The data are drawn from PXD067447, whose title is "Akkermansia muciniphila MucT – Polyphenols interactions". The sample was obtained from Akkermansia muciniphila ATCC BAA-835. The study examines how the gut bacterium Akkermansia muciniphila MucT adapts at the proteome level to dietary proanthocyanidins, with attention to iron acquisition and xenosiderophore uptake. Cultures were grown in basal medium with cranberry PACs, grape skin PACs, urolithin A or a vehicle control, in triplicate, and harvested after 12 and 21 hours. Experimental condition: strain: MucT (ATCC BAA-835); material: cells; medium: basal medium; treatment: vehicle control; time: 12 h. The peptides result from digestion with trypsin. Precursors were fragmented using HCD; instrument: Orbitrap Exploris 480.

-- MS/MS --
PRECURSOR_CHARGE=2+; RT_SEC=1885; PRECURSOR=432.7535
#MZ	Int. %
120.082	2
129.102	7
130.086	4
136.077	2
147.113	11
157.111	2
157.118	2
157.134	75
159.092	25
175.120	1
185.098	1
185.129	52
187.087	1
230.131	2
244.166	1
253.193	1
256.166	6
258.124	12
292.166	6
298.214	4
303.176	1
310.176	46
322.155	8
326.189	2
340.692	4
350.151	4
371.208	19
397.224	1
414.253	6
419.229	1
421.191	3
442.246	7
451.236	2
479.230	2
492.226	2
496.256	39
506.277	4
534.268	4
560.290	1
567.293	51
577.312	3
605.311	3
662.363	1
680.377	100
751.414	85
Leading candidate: LALAWYK - very high
Modifications: none
Formula: C44H65N9O9
Precursor mass error: +2.2 ppm
Explained intensity: 94%
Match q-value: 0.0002
Protein: Glucose-6-phosphate isomerase (pgi, B2UNS2)
Protein positions: 277-283
Measured neutral mass: 863.492 Da
Residues the ladder does not order: none
Peak identities: 147.113 = y1 | 310.176 = y2 | 496.256 = y3 | 567.293 = y4 | 680.377 = y5 | 340.692 = y5 2+ | 751.414 = y6 | 185.129 = b2 | 298.214 = b3 | 129.102 = y1-H2O | 130.086 = y1-NH3 | 292.166 = y2-H2O | 479.230 = y3-NH3 | 157.134 = a2 | 230.131 = int(AW-CO) | 256.166 = int(ALA) | 258.124 = int(AW) | 322.155 = int(WY-CO) | 350.151 = int(WY) | 371.208 = int(LAW) | 421.191 = int(AWY) | 442.246 = int(ALAW) | 534.268 = int(LAWY) | 136.077 = immonium Y | 159.092 = immonium W